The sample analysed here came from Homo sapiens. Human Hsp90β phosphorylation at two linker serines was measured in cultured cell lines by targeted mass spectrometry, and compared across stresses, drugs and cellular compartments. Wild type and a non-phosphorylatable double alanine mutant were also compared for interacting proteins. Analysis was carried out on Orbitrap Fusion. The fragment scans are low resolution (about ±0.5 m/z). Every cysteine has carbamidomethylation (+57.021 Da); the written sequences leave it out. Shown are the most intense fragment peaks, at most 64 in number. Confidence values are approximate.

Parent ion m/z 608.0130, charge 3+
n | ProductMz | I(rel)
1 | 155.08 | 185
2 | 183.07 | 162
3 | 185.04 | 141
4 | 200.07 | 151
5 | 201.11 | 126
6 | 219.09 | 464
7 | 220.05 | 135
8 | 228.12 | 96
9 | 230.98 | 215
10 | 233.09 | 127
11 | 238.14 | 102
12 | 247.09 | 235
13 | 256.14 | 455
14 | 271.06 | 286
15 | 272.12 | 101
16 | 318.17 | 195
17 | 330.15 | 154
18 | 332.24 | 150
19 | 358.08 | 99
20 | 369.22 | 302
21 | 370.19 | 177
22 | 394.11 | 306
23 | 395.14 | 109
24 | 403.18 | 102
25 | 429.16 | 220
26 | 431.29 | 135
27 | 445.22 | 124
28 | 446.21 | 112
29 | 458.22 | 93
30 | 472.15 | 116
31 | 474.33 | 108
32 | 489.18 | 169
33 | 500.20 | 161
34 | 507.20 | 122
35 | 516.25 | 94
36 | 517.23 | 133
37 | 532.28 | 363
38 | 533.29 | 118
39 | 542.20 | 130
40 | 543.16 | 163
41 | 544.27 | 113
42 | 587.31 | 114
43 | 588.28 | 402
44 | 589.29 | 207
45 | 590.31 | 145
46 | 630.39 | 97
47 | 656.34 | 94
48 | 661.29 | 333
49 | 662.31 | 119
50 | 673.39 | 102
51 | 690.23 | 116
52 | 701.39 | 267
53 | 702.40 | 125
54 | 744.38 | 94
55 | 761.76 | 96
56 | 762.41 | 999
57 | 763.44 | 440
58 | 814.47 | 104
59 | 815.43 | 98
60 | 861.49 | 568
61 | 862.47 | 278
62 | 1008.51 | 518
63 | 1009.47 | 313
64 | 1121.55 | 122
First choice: AAQVFALLFVTEYLTK(+8.01)
Match confidence: high
Mods: a heavy SILAC label on K16 | Chemical formula: C82[13C]6H136N16[15N]2O23 | Theoretical neutral mass: 1821.0168 Da | Precursor mass error: +0.2 ppm | Bond coverage: 12 of 15 | Source protein: Exportin-T (XPOT, O43592) | Position in protein: 105-120 | Organism: Homo sapiens
Fragment ions:
155.08 y1+
256.14 y2+
369.22 y3+
532.28 y4+
661.29 y5+
762.41 y6+
861.49 y7+
431.29 y7++
1008.51 y8+
1121.55 y9+
271.06 b3+
517.23 b5+
588.28 b6+
701.39 b7+
814.47 b8+
238.14 y2-H2O+
744.38 y6-H2O+
500.20 b5-NH3+
673.39 a7+
533.29 y4+ 13C
589.29 b6+ 13C
662.31 y5+ 13C
702.40 b7+ 13C
763.44 y6+ 13C
862.47 y7+ 13C
1009.47 y8+ 13C